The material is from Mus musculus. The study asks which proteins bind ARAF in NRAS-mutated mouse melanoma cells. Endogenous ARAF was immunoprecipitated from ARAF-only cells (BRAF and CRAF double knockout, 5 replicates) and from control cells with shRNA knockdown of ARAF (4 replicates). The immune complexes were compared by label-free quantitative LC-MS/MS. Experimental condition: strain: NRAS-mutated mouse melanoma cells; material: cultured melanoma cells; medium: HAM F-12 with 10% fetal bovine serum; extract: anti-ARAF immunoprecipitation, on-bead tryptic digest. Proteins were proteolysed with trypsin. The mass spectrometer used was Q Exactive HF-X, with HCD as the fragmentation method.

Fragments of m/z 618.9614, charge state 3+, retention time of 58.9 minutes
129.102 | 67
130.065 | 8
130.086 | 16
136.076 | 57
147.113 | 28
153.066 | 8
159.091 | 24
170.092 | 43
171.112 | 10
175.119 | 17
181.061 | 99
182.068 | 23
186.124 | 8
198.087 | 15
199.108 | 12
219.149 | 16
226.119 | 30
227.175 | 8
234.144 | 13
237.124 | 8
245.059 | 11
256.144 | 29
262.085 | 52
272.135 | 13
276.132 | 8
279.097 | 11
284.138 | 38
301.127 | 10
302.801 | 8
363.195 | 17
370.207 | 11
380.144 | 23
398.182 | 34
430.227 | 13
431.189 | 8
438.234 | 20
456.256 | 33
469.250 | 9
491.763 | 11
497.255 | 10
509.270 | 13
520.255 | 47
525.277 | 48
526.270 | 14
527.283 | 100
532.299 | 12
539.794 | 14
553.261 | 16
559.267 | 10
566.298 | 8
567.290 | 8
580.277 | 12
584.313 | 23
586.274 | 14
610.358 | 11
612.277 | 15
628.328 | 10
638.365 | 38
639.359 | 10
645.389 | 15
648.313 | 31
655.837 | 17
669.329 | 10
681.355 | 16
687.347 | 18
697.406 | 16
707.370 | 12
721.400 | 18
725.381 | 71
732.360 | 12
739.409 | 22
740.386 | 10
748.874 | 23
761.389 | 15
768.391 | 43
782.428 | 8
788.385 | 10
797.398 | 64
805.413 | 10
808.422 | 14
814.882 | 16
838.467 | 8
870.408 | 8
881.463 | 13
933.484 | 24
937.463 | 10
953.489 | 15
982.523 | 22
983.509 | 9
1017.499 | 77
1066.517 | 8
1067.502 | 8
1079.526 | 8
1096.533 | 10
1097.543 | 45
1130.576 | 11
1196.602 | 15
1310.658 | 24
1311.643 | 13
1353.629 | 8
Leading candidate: NM[Oxidation]PWNVDTLSKDGFSK (0.99)
Formula: C81H123N21O27S
Error: +0.3 ppm
Cleavages seen: 12 of 15
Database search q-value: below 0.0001
From protein: Hsp90 co-chaperone Cdc37 (Cdc37, Q61081)
Location: 112-127
Taxon: Mus musculus
Neutral mass: 1853.862 Da
Residues the ladder does not order: N1-M2, N5-V6, G13-F14
Labelled peaks:
y1-H2O	129.10
y1-NH3	130.09
y1	147.11
imm(W)	159.09
b2-CH4SO	198.09
y2	234.14
b2-NH3	245.06
b2	262.09
int(PWN)	398.18
y4	438.23
y9^2	491.76
y5	553.26
int(PWNVD)	612.28
y12^2	655.84
y6	681.36
y13^2	748.87
y7	768.39
y14-H2O^2	788.39
y14^2	797.40
y8	881.46
y9	982.52
y10-H2O	1079.53
y10	1097.54
y12	1310.66
Likely also present: RDPGVITYDLPTPPGEK, 3+, precursor 618.99. Ions: b2 272.14, y4 430.23, b5 525.28, y5 527.28, y6 628.33, b6 638.37, y7 725.38, b7 739.41, y8 838.47, y9 953.49, b9 1017.50, b10 1130.58